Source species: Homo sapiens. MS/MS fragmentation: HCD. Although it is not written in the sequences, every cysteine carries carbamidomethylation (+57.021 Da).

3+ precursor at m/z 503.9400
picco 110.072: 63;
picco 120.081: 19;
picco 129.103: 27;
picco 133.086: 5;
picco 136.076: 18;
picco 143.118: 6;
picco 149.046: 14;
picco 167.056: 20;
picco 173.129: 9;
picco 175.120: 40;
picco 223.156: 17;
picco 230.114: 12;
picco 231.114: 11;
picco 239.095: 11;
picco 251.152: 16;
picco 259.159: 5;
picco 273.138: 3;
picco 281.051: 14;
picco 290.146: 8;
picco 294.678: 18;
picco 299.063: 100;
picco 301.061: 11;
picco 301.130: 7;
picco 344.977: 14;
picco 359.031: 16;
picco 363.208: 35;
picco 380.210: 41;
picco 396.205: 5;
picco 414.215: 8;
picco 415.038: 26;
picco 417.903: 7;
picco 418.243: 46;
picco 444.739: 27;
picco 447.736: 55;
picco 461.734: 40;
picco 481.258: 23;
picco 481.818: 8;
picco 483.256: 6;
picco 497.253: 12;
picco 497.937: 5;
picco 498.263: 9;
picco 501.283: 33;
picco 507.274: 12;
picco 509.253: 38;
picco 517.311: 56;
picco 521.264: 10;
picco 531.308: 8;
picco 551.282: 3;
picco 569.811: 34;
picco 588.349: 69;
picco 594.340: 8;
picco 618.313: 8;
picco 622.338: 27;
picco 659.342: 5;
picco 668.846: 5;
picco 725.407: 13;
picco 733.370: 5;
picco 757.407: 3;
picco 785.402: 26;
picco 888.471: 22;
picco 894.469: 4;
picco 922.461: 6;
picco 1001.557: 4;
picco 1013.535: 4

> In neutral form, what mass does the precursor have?
The m/z less the proton mass (1.00728), all multiplied by 3, is 1508.798 Da.

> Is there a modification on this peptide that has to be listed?
Yes. Modification list: cyclisation to pyroglutamate on the N-terminus.

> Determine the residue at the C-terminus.
Arginine, symbol R.

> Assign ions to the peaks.
y1 +R = 175.12 | y2 +D = 290.15 | y3 +K = 418.24 | y4 +V = 517.31 | y4²⁺ = 259.16 | y5 +A = 588.35 | y5²⁺ = 294.68 | y6 +H = 725.41 | y6²⁺ = 363.21 | y7 +Y = 888.47 | y7²⁺ = 444.74 | y8 +I = 1001.56 | y8²⁺ = 501.28 | y9²⁺ +H = 569.81 | y9³⁺ = 380.21 | y10³⁺ +L = 417.90 | b4 = 509.25 | b5 +I = 622.34 | b6 +Y = 785.40 | b7 +H = 922.46 | b7²⁺ = 461.73 | b8²⁺ +A = 497.25 | b11-H2O²⁺ = 659.34 | a2 = 231.11 | a4 = 481.26 | a5 = 594.34 | a6 = 757.41 | a7 = 894.47 | prec-H2O³⁺ = 497.94 | prec-NH3³⁺ = 498.26 | internal LH-CO = 223.16 | internal LH = 251.15 | internal YH-CO = 273.14 | internal YH = 301.13 | internal HIY = 414.22 | immonium H = 110.07 | immonium F = 120.08 | immonium Y = 136.08

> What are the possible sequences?
[-17.0265]-QFLHIYHAVKDR (0.99)